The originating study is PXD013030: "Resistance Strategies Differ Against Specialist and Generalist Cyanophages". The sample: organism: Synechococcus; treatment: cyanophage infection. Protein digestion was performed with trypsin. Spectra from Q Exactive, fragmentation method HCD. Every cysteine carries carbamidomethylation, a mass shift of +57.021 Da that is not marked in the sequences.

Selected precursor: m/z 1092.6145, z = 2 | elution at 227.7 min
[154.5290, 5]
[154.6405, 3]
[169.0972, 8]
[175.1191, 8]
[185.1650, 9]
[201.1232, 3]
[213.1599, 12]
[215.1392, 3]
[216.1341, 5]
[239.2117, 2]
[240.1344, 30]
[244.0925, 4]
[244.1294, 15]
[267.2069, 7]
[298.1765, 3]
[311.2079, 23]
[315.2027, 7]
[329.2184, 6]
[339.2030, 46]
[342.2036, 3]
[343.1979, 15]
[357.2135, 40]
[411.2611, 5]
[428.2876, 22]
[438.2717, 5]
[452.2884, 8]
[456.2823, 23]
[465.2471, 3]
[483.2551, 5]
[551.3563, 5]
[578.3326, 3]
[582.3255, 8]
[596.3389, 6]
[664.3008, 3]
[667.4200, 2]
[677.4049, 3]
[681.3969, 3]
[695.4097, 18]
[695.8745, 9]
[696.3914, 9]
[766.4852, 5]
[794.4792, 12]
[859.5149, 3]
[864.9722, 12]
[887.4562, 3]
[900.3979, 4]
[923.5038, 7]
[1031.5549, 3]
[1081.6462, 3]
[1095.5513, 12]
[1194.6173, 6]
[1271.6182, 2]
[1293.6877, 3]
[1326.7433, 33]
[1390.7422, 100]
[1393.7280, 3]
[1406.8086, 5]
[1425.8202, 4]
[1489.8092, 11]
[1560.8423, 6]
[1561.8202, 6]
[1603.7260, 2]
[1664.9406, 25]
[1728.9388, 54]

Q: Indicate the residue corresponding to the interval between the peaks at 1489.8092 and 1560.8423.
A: For a gap of 71.0331, the match is alanine (A), with residue mass 71.0371.

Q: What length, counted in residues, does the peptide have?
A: The peptide is 21 residues long.

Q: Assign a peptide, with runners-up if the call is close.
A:
#1 IVSGVPAAVPVVGDFM(ox)VELLR (confidence 0.99)

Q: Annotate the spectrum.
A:
  169.10 internal PA
  175.12 y1
  185.17 a2
  213.16 b2
  240.13 internal PAA
  244.13 internal VSG
  329.22 a4
  339.20 b4-H2O
  342.20 internal VEL
  343.20 internal VSGV
  357.21 b4
  428.29 a5
  438.27 b5-H2O
  456.28 b5
  677.40 b8-H2O
  695.41 b8
  695.87 y12++
  766.49 a9
  794.48 b9
  864.97 y16++
  923.50 y7
  1031.55 y9-CH4SO
  1095.55 y9
  1194.62 y10
  1293.69 y11
  1326.74 y12-CH4SO
  1390.74 y12
  1425.82 y13-CH4SO
  1489.81 y13
  1560.84 y14
  1664.94 y16-CH4SO
  1728.94 y16

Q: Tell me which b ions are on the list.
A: b2, b4, b5, b8 and b9.